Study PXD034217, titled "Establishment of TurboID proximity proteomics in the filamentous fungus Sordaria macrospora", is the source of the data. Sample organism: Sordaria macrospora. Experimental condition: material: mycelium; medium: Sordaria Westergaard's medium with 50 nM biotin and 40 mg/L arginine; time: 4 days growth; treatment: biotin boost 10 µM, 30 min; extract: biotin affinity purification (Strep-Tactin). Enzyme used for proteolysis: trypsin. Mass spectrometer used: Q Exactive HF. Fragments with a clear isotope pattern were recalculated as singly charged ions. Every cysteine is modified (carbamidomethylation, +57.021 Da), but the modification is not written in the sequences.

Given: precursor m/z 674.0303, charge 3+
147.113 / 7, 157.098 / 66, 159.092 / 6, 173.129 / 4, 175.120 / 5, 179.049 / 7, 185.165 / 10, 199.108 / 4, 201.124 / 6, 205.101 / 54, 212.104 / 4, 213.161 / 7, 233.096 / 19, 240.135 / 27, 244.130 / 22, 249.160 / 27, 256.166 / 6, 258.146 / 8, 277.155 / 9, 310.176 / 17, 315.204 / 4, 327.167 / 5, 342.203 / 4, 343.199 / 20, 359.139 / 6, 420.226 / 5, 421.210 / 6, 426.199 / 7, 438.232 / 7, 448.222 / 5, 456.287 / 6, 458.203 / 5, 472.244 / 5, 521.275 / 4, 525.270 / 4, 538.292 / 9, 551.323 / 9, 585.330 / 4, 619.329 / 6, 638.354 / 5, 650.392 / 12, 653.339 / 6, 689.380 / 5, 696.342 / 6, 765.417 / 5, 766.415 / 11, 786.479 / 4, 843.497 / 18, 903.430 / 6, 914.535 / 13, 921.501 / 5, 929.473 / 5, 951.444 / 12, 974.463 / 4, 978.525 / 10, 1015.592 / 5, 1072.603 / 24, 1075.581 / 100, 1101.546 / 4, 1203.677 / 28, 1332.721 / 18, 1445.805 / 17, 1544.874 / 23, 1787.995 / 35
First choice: TMSGVVIEKPGGVDVLQYK
Est. probability: 99%
Mods: none | Monoisotopic mass: 2019.0711 Da | Cleavages seen: 14 of 18 | Protein's organism: Sordaria macrospora | Precursor neutral mass: 2019.069 Da | Residues whose order the peaks leave open: T1-M2, S3-V5, G12-V13
Peak annotations: 147.11 is y1 | 310.18 is y2 | 438.23 is y3 | 551.32 is y4 | 650.39 is y5 | 765.42 is y6 | 921.50 is y8 | 978.53 is y9 | 1075.58 is y10 | 538.29 is y10++ | 1203.68 is y11 | 1332.72 is y12 | 1445.81 is y13 | 1544.87 is y14 | 1788.00 is y17 | 233.10 is b2 | 420.23 is y3-H2O | 421.21 is y3-NH3 | 359.14 is b4-H2O | 458.20 is b5-H2O | 619.33 is b13-H2O++ | 205.10 is a2 | 157.10 is int. GV | 185.17 is int. VI-CO | 212.10 is int. PGG | 213.16 is int. VI | 240.14 is int. EK-H2O | 244.13 is int. SGV | 256.17 is int. GVV | 258.15 is int. EK | 342.20 is int. VIE | 343.20 is int. SGVV | 426.20 is int. PGGVD | 525.27 is int. PGGVDV